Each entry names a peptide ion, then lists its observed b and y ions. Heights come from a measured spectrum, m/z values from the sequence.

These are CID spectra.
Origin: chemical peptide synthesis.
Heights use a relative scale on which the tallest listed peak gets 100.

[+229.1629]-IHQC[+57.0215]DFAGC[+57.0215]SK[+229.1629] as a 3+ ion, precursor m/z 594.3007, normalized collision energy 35
[
304.690 : 5 [b3 2+]
312.173 : 6 [y3 2+]
343.254 : 3 [b1]
376.276 : 21 [y1]
384.705 : 9 [b4 2+]
442.218 : 55 [b5 2+]
449.736 : 3 [y6 2+]
463.308 : 47 [y2]
480.313 : 20 [b2]
507.250 : 3 [y7 2+]
515.753 : 66 [b6 2+]
551.271 : 86 [b7 2+]
579.782 : 29 [b8 2+]
608.372 : 8 [b3]
623.338 : 27 [y3]
651.294 : 10 [y9 2+]
659.797 : 32 [b9 2+]
680.360 : 100 [y4]
703.313 : 8 [b10 2+]
719.824 : 2 [y10 2+]
751.397 : 39 [y5]
768.402 : 2 [b4]
883.429 : 6 [b5]
898.465 : 9 [y6]
1013.492 : 4 [y7]
1030.498 : 5 [b6]
1101.535 : 3 [b7]
1158.556 : 3 [b8]
]

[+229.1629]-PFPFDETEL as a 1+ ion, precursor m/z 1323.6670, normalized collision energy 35
[
474.291 : 16 [b2]
571.344 : 1 [b3]
606.262 : 2 [y5]
718.413 : 7 [b4]
833.440 : 100 [b5]
850.383 : 7 [y7]
962.482 : 25 [b6]
997.451 : 5 [y8]
1063.530 : 23 [b7]
1192.572 : 68 [b8]
]

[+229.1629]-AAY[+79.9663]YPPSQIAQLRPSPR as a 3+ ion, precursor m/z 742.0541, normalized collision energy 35
[
272.172 : 9 [y2]
301.207 : 18 [b1]
306.682 : 7 [y5 2+]
359.204 : 2 [y3]
363.224 : 5 [y6 2+]
372.244 : 11 [b2]
427.254 : 7 [y7 2+]
456.257 : 44 [y4]
462.772 : 20 [y8 2+]
519.314 : 15 [y9 2+]
583.344 : 17 [y10 2+]
612.358 : 7 [y5]
615.274 : 17 [b3]
626.860 : 6 [y11 2+]
675.386 : 19 [y12 2+]
723.912 : 100 [y13 2+]
725.442 : 37 [y6]
778.337 : 83 [b4]
805.444 : 28 [y14 2+]
853.500 : 4 [y7]
875.390 : 13 [b5]
884.953 : 63 [b13 2+]
924.537 : 8 [y8]
926.959 : 17 [y15 2+]
933.479 : 2 [b14 2+]
962.477 : 49 [y16 2+]
972.443 : 3 [b6]
976.995 : 16 [b15 2+]
1025.522 : 23 [b16 2+]
1037.621 : 4 [y9]
1059.475 : 3 [b7]
1187.534 : 3 [b8]
1300.618 : 6 [b9]
1371.655 : 3 [b10]
1499.713 : 1 [b11]
1612.797 : 3 [b12]
]

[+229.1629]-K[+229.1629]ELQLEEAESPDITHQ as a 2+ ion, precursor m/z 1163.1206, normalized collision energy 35
[
385.183 : 10 [y3]
498.267 : 13 [y4]
499.233 : 2 [y9 2+]
563.754 : 9 [y10 2+]
587.428 : 16 [b1]
613.294 : 5 [y5]
628.276 : 1 [y11 2+]
684.818 : 1 [y12 2+]
700.414 : 21 [b8 2+]
710.347 : 37 [y6]
716.471 : 21 [b2]
764.935 : 40 [b9 2+]
797.379 : 39 [y7]
805.389 : 1 [y14 2+]
808.451 : 53 [b10 2+]
829.555 : 17 [b3]
856.977 : 3 [b11 2+]
869.910 : 1 [y15 2+]
914.491 : 93 [b12 2+]
926.421 : 7 [y8]
957.613 : 40 [b4]
971.033 : 41 [b13 2+]
997.458 : 24 [y9]
1021.557 : 41 [b14 2+]
1070.697 : 27 [b5]
1090.086 : 100 [b15 2+]
1126.501 : 16 [y10]
1199.740 : 45 [b6]
1255.544 : 9 [y11]
1328.783 : 53 [b7]
1368.628 : 10 [y12]
1399.820 : 38 [b8]
1496.686 : 3 [y13]
1528.862 : 98 [b9]
1609.770 : 8 [y14]
1615.894 : 69 [b10]
1712.947 : 1 [b11]
1738.813 : 6 [y15]
1827.974 : 42 [b12]
1941.058 : 28 [b13]
]

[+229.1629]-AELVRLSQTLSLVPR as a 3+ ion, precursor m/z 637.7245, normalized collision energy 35
[
272.172 : 14 [y2]
301.207 : 8 [b1]
371.240 : 32 [y3]
393.248 : 18 [y7 2+]
399.755 : 55 [b5 2+]
430.250 : 22 [b2]
456.297 : 31 [b6 2+]
457.277 : 66 [y8 2+]
484.324 : 9 [y4]
499.813 : 59 [b7 2+]
500.793 : 22 [y9 2+]
543.334 : 38 [b3]
557.335 : 11 [y10 2+]
563.843 : 16 [b8 2+]
571.356 : 64 [y5]
614.367 : 23 [b9 2+]
642.402 : 11 [b4]
670.909 : 22 [b10 2+]
684.440 : 28 [y6]
714.425 : 100 [b11 2+]
741.462 : 57 [y13 2+]
770.967 : 45 [b12 2+]
785.488 : 24 [y7]
798.503 : 20 [b5]
805.983 : 28 [y14 2+]
820.501 : 53 [b13 2+]
869.027 : 26 [b14 2+]
911.588 : 74 [b6]
913.547 : 50 [y8]
998.620 : 50 [b7]
1000.579 : 23 [y9]
1113.663 : 12 [y10]
]

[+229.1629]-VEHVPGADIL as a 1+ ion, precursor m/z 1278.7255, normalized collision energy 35
[
458.281 : 13 [b2]
585.324 : 9 [y6]
595.340 : 46 [b3]
684.393 : 2 [y7]
694.409 : 100 [b4]
791.461 : 1 [b5]
821.452 : 4 [y8]
848.483 : 2 [b6]
919.520 : 8 [b7]
950.494 : 4 [y9]
1034.547 : 50 [b8]
1147.631 : 24 [b9]
]

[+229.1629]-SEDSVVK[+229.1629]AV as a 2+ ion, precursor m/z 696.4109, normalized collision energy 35
[
317.202 : 6 [b1]
446.245 : 14 [b2]
473.792 : 2 [y7 2+]
538.313 : 1 [y8 2+]
546.381 : 26 [y3]
561.272 : 100 [b3]
602.353 : 57 [b7 2+]
637.871 : 48 [b8 2+]
645.450 : 22 [y4]
648.304 : 14 [b4]
744.518 : 7 [y5]
747.372 : 17 [b5]
831.550 : 83 [y6]
846.441 : 20 [b6]
946.577 : 14 [y7]
1075.620 : 6 [y8]
]

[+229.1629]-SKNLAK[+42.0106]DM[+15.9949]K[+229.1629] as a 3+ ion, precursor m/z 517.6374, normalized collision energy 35
[
262.159 : 3 [y2 2+]
280.174 : 2 [b3 2+]
319.673 : 17 [y3 2+]
336.716 : 9 [b4 2+]
372.234 : 24 [b5 2+]
376.276 : 36 [y1]
404.725 : 100 [y4 2+]
440.244 : 41 [y5 2+]
445.297 : 15 [b2]
457.287 : 81 [b6 2+]
496.786 : 42 [y6 2+]
523.311 : 21 [y2]
553.807 : 5 [y7 2+]
559.340 : 22 [b3]
588.318 : 27 [b8 2+]
638.338 : 96 [y3]
672.424 : 26 [b4]
743.461 : 48 [b5]
808.444 : 40 [y4]
879.481 : 13 [y5]
913.567 : 7 [b6]
1028.594 : 1 [b7]
]

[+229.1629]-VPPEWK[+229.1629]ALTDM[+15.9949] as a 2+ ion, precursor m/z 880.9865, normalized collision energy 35
[
329.239 : 27 [b1]
598.366 : 2 [b6 2+]
633.884 : 20 [b7 2+]
652.387 : 5 [b4]
668.344 : 5 [y9 2+]
690.426 : 10 [b8 2+]
716.871 : 100 [y10 2+]
740.950 : 8 [b9 2+]
798.464 : 85 [b10 2+]
1109.586 : 5 [y7]
1432.734 : 45 [y10]
]

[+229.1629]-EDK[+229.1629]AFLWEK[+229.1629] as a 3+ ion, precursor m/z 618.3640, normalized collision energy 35
[
359.213 : 5 [b1]
376.276 : 18 [y1]
402.744 : 4 [y4 2+]
416.252 : 7 [b3 2+]
451.771 : 11 [b4 2+]
474.240 : 49 [b2]
476.279 : 1 [y5 2+]
505.318 : 16 [y2]
511.797 : 21 [y6 2+]
525.305 : 39 [b5 2+]
581.847 : 43 [b6 2+]
674.887 : 9 [b7 2+]
690.426 : 100 [y7 2+]
691.398 : 42 [y3]
739.408 : 22 [b8 2+]
747.940 : 21 [y8 2+]
804.482 : 15 [y4]
831.498 : 2 [b3]
951.550 : 4 [y5]
1022.587 : 3 [y6]
1049.603 : 2 [b5]
1162.687 : 2 [b6]
]

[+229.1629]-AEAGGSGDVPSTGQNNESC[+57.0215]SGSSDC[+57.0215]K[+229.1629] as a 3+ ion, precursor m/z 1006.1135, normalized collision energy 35
[
376.276 : 2 [y1]
501.287 : 1 [b3]
536.306 : 7 [y2]
608.760 : 2 [y9 2+]
615.330 : 1 [b5]
651.333 : 4 [y3]
673.282 : 1 [y10 2+]
702.362 : 2 [b6]
730.303 : 2 [y11 2+]
738.365 : 6 [y4]
759.383 : 1 [b7]
787.325 : 5 [y12 2+]
825.397 : 4 [y5]
851.354 : 2 [y13 2+]
874.410 : 11 [b8]
879.865 : 13 [y14 2+]
882.419 : 8 [y6]
930.388 : 17 [y15 2+]
969.451 : 8 [y7]
973.479 : 100 [b9]
1022.431 : 93 [y17 2+]
1070.532 : 1 [b10]
1071.965 : 9 [y18 2+]
1129.482 : 5 [y8]
1157.564 : 7 [b11]
1201.505 : 1 [y21 2+]
1216.514 : 8 [y9]
1258.611 : 7 [b12]
1315.633 : 1 [b13]
1345.556 : 2 [y10]
1443.691 : 3 [b14]
1459.599 : 2 [y11]
1557.734 : 1 [b15]
1573.642 : 1 [y12]
1800.820 : 1 [b17]
]